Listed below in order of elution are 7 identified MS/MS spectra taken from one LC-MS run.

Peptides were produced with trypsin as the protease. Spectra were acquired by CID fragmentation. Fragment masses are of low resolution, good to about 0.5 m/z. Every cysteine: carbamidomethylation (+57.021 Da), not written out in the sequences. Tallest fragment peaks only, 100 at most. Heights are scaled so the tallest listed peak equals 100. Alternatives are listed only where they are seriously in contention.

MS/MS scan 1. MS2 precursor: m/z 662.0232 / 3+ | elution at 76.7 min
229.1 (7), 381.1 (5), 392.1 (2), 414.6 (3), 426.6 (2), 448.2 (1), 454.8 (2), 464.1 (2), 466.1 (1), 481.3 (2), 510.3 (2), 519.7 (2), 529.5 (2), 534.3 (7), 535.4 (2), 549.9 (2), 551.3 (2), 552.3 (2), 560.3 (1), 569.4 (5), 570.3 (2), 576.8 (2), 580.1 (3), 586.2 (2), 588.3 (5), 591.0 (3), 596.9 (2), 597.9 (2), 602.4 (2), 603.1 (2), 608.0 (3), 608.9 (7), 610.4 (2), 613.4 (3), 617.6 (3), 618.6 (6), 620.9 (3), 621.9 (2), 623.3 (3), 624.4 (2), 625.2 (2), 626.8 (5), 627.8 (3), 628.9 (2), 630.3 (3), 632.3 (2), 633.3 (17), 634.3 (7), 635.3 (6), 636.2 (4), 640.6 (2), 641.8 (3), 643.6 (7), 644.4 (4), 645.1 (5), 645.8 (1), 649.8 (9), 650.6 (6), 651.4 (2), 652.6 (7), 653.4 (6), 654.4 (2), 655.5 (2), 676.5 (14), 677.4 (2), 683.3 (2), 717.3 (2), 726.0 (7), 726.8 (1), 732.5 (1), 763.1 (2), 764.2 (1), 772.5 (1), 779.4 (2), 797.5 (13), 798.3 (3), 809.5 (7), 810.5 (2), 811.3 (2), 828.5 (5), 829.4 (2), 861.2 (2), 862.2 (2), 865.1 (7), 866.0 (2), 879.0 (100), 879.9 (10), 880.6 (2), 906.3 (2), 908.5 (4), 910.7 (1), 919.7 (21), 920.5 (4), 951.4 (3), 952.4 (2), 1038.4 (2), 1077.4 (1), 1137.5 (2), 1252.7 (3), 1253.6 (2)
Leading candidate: VPITVLWVDDNVVCQVK (confidence 90%)
Peak labels: 229.1 y2-NH3+, 534.3 y4+, 535.4 y4+ iso1, 588.3 y10++, 623.3 b6+, 626.8 b11++, 633.3 y5+, 634.3 y5+ iso1, 676.5 b12++, 726.0 b13++, 809.5 b7+, 810.5 b7+ iso1, 908.5 b8+, 919.7 b16++, 1252.7 b11+, 1253.6 b11+ iso1

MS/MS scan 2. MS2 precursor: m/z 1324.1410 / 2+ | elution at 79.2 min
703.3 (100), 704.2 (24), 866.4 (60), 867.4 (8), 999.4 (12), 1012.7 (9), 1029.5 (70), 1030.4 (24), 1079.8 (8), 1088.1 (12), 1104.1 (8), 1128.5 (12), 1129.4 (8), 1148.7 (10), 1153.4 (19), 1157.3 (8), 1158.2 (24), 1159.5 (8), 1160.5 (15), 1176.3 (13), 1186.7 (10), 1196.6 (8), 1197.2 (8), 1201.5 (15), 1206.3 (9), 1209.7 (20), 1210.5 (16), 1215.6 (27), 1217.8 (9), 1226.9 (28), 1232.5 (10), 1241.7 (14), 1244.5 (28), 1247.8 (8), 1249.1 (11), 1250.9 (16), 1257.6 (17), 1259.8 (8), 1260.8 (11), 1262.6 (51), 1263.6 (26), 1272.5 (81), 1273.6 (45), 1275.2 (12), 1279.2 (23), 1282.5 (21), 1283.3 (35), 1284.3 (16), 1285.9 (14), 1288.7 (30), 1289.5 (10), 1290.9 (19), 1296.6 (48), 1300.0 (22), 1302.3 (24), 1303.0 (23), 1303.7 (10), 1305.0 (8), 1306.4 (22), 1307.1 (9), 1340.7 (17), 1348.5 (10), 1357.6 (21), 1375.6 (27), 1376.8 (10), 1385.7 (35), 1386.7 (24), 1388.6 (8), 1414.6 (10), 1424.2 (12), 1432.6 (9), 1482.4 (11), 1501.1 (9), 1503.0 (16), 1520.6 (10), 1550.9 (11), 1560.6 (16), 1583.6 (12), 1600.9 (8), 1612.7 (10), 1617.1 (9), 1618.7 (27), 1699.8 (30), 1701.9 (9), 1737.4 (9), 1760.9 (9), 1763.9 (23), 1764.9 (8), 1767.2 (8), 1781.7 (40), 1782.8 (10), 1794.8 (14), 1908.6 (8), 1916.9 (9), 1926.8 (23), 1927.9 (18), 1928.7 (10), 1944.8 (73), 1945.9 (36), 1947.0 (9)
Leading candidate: IVVEGTDSFSNIIGSVYYPDGDTAK (confidence 90%)
Peak labels: 703.3 y7+, 704.2 y7+ iso1, 866.4 y8+, 867.4 y8+ iso1, 1029.5 y9+, 1030.4 y9+ iso1, 1104.1 y21++, 1128.5 y10+, 1129.4 y10+ iso1, 1159.5 y22-H2O++, 1215.6 y11+, 1244.5 b12-H2O+, 1262.6 b12+, 1263.6 b12+ iso1, 1272.5 y12+, 1273.6 y12+ iso1, 1357.6 b13-H2O+, 1375.6 b13+, 1385.7 y13+, 1386.7 y13+ iso1, 1432.6 b14+, 1600.9 b16-H2O+, 1612.7 y15+, 1618.7 b16+, 1699.8 y16+, 1763.9 b17-H2O+, 1781.7 b17+, 1782.8 b17+ iso1, 1916.9 y18-NH3+ or a18+, 1944.8 b18+, 1945.9 b18+ iso1

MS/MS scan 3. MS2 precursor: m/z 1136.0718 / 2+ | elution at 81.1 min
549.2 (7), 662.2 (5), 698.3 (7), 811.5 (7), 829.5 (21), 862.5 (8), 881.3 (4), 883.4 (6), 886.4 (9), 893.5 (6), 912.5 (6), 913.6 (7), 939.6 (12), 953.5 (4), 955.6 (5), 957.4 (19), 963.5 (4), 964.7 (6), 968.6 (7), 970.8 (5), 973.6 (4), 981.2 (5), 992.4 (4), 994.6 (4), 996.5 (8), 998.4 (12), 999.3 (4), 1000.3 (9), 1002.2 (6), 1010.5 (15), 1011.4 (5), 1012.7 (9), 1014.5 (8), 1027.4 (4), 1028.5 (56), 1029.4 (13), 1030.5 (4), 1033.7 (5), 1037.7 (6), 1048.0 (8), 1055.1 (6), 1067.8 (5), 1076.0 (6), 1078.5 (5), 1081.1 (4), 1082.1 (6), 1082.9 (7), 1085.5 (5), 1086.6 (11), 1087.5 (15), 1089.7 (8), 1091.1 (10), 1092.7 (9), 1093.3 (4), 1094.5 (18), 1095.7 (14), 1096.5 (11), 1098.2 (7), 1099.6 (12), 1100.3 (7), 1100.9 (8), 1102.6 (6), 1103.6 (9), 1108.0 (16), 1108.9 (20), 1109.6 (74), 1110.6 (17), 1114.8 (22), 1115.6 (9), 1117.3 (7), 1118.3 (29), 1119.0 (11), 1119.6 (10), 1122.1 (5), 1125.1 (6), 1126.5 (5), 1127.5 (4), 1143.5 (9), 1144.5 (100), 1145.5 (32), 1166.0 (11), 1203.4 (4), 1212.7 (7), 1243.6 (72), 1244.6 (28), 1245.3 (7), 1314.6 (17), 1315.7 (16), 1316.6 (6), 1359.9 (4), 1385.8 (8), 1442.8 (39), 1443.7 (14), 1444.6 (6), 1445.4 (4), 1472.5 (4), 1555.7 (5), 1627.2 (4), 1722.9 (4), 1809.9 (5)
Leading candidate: DTLDLSALGAAVPNAAELSAEDK (confidence 99%)
Peak labels: 549.2 y5+, 662.2 y6+, 698.3 b7-H2O+, 811.5 b8-H2O+, 829.5 b8+, 862.5 y8+, 886.4 b9+, 957.4 b10+, 1010.5 b11-H2O+, 1011.4 b11-H2O+ iso1, 1028.5 b11+, 1078.5 y22++, 1099.6 a12+, 1109.6 b12-H2O+, 1110.6 b12-H2O+ iso1, 1126.5 y11-H2O+, 1144.5 y11+, 1145.5 y11+ iso1, 1243.6 y12+, 1244.6 y12+ iso1, 1314.6 y13+, 1315.7 y13+ iso1, 1385.8 y14+, 1442.8 y15+, 1443.7 y15+ iso1, 1555.7 y16+, 1722.9 b18+

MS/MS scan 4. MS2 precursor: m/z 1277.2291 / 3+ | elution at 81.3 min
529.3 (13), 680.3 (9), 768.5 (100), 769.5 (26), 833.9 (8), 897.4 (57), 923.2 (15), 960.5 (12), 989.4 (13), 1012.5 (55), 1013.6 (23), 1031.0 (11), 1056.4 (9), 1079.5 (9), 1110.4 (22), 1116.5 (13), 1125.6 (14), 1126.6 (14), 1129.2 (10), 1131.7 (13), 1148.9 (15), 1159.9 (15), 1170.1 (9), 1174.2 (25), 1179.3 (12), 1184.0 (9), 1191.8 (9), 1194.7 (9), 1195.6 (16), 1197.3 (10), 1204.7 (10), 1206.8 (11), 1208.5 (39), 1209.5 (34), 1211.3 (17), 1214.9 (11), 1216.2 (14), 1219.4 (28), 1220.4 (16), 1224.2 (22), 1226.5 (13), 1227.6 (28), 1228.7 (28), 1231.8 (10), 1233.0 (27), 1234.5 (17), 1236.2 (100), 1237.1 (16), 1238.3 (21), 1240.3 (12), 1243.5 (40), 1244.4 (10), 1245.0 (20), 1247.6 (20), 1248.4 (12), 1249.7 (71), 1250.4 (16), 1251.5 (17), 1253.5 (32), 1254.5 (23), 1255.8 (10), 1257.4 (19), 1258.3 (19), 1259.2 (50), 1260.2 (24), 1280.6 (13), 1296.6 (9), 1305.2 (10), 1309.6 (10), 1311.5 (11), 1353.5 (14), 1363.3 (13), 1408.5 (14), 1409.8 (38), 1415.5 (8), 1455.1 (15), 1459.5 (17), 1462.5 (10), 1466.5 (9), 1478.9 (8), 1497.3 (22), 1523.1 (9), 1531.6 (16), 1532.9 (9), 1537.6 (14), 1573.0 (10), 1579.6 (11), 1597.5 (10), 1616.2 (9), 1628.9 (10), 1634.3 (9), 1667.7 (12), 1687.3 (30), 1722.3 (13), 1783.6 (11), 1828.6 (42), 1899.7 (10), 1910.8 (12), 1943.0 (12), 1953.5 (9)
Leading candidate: VPEPWAGADGEVAEEEDEYEDEEELDEPAAAALVR (confidence 90%)
Peak labels: 529.3 y5+, 680.3 b6+, 768.5 y8+, 769.5 y8+ iso1, 897.4 y9+, 923.2 b9+, 960.5 y17++, 1012.5 y10+, 1013.6 y10+ iso1, 1125.6 y11+, 1208.5 b12+, 1209.5 b12+ iso1, 1224.2 b22++, 1311.5 y23++, 1408.5 b14+, 1409.8 b25++, 1531.6 b27++, 1537.6 b15+, 1722.3 b32++, 1828.6 b34++, 1910.8 b18+

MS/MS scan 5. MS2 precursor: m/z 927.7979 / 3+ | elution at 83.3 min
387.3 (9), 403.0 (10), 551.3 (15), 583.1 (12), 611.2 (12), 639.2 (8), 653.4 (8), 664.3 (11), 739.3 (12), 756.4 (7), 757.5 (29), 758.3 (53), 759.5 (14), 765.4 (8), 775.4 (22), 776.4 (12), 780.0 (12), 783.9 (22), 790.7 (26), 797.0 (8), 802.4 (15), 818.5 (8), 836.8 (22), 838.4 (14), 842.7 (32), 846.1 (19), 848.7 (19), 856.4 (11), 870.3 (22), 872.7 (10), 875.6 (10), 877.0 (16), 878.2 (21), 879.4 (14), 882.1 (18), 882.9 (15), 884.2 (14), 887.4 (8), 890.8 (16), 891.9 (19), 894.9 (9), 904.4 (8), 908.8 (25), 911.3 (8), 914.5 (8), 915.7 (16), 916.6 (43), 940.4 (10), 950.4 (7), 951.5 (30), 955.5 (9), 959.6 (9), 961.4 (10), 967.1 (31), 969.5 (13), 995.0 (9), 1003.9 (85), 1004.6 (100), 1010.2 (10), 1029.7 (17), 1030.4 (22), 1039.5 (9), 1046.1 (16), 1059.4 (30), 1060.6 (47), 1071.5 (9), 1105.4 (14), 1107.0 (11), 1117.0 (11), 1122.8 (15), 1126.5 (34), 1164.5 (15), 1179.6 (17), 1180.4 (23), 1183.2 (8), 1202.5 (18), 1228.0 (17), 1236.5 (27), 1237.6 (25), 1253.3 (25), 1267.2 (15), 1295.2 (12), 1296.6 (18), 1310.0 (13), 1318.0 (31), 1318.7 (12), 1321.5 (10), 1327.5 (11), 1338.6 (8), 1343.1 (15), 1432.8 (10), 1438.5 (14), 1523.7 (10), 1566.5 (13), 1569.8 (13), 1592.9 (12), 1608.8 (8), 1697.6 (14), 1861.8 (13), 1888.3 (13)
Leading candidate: NTTTMLLPSDAGNPSSMIAQSLQIYK (confidence 90%)
Peak labels: 551.3 y4+, 664.3 y5+, 757.5 b7-H2O+, 758.3 b7-NH3+, 775.4 b7+, 776.4 b7+ iso1, 790.7 y14++, 916.6 b18++, 950.4 y8+, 955.5 y18++, 959.6 b9+, 1003.9 y19++, 1059.4 b21++, 1060.6 y20++, 1117.0 y21++, 1180.4 b23++, 1202.5 b12+, 1236.5 b24++, 1318.0 b25++

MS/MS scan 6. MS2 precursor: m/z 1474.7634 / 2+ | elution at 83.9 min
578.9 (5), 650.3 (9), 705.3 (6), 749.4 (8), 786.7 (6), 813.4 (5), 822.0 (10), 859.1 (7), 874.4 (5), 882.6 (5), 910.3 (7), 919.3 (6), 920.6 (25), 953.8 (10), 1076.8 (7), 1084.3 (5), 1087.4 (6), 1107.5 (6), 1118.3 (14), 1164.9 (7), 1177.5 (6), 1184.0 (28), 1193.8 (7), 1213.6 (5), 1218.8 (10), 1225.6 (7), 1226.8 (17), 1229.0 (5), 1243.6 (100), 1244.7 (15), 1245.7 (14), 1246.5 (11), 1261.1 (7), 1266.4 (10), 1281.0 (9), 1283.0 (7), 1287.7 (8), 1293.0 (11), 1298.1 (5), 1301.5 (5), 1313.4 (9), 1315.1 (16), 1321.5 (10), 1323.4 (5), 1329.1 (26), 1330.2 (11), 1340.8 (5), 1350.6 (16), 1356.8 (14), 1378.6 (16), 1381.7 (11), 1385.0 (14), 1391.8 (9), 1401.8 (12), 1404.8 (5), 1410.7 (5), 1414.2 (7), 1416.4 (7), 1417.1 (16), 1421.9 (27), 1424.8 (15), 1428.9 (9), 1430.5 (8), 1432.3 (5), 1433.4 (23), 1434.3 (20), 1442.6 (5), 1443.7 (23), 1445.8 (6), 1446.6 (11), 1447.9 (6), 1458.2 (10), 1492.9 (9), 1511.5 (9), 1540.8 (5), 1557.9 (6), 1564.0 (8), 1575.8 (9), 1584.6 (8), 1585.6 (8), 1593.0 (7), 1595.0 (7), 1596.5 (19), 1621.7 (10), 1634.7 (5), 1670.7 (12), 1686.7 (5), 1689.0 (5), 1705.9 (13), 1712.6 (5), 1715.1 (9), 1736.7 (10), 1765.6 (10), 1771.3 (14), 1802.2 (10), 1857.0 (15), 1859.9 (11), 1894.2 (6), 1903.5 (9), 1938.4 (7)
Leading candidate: LQDIFSQLGSSSTIDLPQVAVVGSQSSGK (confidence 90%)
Peak labels: 650.3 y7+, 749.4 y8+, 919.3 y10+, 1225.6 y13-H2O+, 1243.6 y13+, 1244.7 y13+ iso1, 1356.8 y14+, 1575.8 b15-NH3+, 1584.6 y16+, 1585.6 y16+ iso1, 1689.0 b16-NH3+, 1705.9 b16+, 1859.9 y19+

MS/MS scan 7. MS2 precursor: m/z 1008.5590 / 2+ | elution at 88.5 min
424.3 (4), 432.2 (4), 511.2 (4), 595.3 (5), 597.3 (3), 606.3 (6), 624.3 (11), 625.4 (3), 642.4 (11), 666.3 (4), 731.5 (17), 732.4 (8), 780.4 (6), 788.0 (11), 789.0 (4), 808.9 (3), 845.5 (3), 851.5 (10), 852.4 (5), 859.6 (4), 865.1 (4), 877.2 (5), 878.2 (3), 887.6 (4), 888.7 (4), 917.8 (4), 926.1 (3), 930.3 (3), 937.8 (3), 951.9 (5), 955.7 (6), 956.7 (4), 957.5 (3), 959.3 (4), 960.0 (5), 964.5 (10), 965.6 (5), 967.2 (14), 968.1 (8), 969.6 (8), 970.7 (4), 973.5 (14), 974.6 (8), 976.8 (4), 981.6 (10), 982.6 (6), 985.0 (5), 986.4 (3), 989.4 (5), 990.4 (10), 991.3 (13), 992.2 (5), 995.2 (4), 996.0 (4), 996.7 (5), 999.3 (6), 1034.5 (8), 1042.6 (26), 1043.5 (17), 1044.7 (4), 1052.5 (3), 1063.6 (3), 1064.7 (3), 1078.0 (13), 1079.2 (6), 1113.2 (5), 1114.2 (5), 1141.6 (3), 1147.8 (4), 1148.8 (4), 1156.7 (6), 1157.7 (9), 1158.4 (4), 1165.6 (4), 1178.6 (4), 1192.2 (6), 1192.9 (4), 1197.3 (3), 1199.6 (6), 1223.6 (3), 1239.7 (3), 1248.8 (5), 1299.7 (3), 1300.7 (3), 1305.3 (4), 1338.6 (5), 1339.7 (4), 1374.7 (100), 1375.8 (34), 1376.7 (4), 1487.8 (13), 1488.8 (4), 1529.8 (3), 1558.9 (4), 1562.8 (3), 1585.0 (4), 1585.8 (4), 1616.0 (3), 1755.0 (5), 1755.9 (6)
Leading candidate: SSILGALPVDVIANAYGISR (confidence 99%)
Peak labels: 432.2 y4+, 511.2 b6-H2O+, 595.3 y5+, 624.3 b7-H2O+, 642.4 b7+, 780.4 y7+, 851.5 y8+, 852.4 y8+ iso1, 964.5 y9+, 965.6 y9+ iso1, 1034.5 b11-H2O+, 1052.5 b11+, 1063.6 y10+, 1147.8 b12-H2O+, 1165.6 b12+, 1178.6 y11+, 1374.7 y13+, 1375.8 y13+ iso1, 1487.8 y14+, 1488.8 y14+ iso1, 1558.9 y15+, 1585.0 b16+, 1585.8 b16+ iso1, 1755.0 b18+, 1755.9 b18+ iso1